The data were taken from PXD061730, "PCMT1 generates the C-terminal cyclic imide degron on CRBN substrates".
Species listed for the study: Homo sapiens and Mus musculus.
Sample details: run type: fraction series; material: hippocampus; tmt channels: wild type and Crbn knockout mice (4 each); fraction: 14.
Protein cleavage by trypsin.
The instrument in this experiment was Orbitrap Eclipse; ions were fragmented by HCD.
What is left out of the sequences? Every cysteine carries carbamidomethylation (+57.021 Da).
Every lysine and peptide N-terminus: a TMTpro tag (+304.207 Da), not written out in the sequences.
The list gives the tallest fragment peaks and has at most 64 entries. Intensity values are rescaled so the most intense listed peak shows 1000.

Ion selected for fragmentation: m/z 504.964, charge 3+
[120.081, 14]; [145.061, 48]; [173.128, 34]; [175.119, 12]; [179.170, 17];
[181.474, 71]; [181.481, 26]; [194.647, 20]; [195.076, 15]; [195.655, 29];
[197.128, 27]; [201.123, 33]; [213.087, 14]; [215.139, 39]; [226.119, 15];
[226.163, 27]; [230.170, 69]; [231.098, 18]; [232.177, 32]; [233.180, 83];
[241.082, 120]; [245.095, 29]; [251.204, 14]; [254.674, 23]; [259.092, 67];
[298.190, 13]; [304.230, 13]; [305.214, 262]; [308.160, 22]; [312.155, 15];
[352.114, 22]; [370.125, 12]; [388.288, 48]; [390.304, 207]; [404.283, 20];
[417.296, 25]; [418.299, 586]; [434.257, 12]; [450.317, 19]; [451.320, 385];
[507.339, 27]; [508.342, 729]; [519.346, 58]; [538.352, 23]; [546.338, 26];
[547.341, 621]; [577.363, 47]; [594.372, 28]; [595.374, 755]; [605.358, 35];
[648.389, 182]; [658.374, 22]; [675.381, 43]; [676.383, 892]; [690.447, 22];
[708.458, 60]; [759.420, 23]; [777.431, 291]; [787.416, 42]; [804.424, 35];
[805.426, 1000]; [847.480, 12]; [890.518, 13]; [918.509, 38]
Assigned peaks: 451.32 = y1+ +K; 226.16 = y1++; 508.34 = y2+ +G; 254.67 = y2++; 595.37 = y3+ +S; 298.19 = y3++; 708.46 = y4+ +L; 418.30 = b1+ +I; 547.34 = b2+ +E; 676.38 = b3+ +E; 805.43 = b4+ +E; 918.51 = b5+ +L; 577.36 = y3-H2O+; 690.45 = y4-H2O+; 658.37 = b3-H2O+; 787.42 = b4-H2O+; 390.30 = a1+; 519.35 = a2+; 648.39 = a3+; 777.43 = a4+; 890.52 = a5+; 145.06 = int SG; 173.13 = int LS-CO; 201.12 = int LS; 231.10 = int EE-CO; 241.08 = int EE-H2O; 259.09 = int EE; 305.21 = cleaved tag
Sequence: IEEELSGK (very likely)
Modifications: only the fixed ones
Formula: C54[13C]14H115N11[15N]4O22
Monoisotopic mass: 1511.8692 Da
Share of listed intensity explained: 87%
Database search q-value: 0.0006
Protein match: Nuclear pore complex protein Nup85 (Nup85, Q8R480)
Residues: 85-92
Order not shown by the fragments: none